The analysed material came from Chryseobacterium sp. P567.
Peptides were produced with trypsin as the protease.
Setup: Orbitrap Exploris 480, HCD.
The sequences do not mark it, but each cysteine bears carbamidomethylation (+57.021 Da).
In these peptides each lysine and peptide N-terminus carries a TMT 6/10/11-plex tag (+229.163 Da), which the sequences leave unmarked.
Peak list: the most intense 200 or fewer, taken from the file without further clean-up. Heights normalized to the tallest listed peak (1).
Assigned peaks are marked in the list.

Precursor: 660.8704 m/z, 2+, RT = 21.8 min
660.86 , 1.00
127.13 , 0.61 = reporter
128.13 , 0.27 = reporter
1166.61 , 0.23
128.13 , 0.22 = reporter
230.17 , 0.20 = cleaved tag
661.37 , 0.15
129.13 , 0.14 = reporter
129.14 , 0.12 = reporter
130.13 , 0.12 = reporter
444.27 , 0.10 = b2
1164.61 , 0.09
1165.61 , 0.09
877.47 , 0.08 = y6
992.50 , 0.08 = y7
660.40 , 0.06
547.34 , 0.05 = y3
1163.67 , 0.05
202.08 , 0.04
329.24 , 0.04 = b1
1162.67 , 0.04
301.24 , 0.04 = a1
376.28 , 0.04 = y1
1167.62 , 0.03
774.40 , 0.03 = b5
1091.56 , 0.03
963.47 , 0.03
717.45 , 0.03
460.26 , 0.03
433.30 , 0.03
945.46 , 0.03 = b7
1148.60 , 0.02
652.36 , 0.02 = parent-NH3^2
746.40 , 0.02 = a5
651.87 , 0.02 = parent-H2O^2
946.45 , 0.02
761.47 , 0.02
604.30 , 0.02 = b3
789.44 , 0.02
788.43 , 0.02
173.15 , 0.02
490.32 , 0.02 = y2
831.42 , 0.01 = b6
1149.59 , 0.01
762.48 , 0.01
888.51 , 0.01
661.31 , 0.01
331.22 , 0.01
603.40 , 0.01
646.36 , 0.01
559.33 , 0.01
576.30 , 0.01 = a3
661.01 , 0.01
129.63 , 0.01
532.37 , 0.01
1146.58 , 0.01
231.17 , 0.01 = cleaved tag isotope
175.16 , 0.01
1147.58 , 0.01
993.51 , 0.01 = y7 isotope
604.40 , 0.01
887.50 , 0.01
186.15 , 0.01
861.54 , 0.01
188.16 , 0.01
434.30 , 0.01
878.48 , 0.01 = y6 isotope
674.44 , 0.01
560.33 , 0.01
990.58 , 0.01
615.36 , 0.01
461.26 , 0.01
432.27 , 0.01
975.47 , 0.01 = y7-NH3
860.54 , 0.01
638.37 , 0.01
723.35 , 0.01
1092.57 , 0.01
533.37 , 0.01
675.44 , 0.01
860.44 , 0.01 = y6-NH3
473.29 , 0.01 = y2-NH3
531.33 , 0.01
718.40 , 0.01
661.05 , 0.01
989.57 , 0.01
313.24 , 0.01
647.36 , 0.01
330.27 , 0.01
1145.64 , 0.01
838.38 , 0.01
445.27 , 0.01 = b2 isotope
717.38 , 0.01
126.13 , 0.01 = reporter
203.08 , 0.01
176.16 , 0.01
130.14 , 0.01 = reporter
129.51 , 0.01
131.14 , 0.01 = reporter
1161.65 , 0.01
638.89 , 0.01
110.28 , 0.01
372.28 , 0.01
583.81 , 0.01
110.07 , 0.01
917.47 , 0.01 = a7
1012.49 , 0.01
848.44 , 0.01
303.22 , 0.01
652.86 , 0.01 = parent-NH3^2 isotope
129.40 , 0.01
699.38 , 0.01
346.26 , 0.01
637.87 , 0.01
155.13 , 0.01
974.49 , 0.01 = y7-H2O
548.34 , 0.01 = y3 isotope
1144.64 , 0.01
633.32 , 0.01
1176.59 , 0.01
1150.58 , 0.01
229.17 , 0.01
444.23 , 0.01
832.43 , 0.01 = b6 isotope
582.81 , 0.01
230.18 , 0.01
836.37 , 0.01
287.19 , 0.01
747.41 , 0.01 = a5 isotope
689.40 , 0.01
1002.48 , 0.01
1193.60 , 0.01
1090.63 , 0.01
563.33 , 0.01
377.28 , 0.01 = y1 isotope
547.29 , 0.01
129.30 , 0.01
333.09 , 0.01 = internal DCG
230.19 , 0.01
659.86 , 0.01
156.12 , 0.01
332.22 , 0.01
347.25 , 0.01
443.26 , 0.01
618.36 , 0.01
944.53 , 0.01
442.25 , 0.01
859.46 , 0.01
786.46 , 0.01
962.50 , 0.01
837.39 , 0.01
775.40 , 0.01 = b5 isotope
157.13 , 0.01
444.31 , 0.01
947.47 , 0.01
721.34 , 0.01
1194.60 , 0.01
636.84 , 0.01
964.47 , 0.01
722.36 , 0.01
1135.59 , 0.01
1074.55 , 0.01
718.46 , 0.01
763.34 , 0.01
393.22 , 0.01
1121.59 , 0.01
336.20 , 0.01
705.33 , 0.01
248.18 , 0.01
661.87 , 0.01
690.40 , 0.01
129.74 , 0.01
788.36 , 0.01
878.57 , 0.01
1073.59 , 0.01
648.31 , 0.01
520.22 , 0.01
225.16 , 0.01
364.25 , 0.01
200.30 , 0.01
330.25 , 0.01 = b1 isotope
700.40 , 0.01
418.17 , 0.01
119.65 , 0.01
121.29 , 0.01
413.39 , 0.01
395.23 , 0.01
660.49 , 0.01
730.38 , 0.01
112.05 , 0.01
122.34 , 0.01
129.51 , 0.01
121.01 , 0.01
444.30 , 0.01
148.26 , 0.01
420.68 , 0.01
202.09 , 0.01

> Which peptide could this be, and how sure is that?
VDCGLGNK
Match probability: 98%